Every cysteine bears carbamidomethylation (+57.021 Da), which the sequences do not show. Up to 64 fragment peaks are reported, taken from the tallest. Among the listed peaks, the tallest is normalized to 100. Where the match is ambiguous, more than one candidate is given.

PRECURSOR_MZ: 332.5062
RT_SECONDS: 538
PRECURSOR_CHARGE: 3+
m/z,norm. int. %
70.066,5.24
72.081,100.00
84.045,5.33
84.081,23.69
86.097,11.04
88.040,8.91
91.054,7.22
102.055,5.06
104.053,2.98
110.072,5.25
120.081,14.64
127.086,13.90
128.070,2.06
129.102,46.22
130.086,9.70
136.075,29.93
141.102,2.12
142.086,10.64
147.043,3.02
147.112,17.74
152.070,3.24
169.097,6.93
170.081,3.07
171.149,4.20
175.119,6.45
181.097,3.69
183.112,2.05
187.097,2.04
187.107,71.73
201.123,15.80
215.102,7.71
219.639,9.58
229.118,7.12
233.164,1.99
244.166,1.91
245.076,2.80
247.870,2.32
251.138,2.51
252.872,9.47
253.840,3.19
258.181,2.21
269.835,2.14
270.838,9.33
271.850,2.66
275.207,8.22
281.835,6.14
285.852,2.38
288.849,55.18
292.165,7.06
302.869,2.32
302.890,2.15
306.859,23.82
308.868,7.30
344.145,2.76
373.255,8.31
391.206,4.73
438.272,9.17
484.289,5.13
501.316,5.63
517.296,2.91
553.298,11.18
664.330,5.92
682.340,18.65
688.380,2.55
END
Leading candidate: DVVEDYKK
Certainty: high, 99%
Could also be: none
Modified residues: none
Chemical formula: C44H70N10O16
Explained intensity: 62%
Bonds covered: 6 of 7
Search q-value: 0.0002
Neutral mass: 994.497 Da
Peak assignments: 72.08 = imm V, 187.11 = a2, 129.10 = y1-H2O, 136.08 = imm Y, 84.08 = imm K-NH3, 682.34 = y5, 147.11 = y1, 201.12 = int(VE-CO), 553.30 = y4, 130.09 = y1-NH3, 219.64 = y3²⁺, 438.27 = y3, 88.04 = a1, 275.21 = y2, 215.10 = b2, 229.12 = int(VE), 292.17 = int(YK), 664.33 = y5-H2O, 84.05 = imm E-H2O, 102.06 = imm E, 391.21 = y6²⁺, 245.08 = int(ED), 344.15 = int(VED), 258.18 = y2-NH3

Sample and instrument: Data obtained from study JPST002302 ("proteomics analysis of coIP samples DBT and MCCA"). Sample: Mus musculus. Conditions of this sample: genotype: wild type; treatment: IgG control pull-down. Digest: trypsin. Instrument and fragmentation method: Q Exactive, HCD.